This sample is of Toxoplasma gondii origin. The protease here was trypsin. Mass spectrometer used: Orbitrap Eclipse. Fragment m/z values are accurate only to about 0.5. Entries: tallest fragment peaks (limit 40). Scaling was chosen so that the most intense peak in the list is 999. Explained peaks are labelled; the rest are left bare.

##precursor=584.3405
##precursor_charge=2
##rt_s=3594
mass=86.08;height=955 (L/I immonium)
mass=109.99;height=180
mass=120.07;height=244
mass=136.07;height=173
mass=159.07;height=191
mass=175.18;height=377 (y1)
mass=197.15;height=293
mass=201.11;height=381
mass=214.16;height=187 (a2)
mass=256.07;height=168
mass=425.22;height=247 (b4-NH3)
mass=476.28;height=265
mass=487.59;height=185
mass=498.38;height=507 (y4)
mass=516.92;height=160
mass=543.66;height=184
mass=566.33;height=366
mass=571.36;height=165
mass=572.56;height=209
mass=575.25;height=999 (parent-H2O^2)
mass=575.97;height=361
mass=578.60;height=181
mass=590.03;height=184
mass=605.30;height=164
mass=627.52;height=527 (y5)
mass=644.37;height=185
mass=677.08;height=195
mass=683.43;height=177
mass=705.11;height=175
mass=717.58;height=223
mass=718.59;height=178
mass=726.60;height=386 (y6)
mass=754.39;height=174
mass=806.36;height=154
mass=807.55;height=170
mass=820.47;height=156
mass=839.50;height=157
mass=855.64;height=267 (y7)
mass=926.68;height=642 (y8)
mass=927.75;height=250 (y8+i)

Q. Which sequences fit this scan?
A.
* QLAEVEPLLR, 99%

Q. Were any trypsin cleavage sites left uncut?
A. No missed cleavages.

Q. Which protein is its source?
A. Dynein heavy chain, cytoplasmic (TGME49_294550, S8FCG7), residues 3467 to 3476.

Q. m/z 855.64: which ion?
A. At m/z 855.64 the ion is y7, which denotes the last 7 residues (EVEPLLR), charge 1+.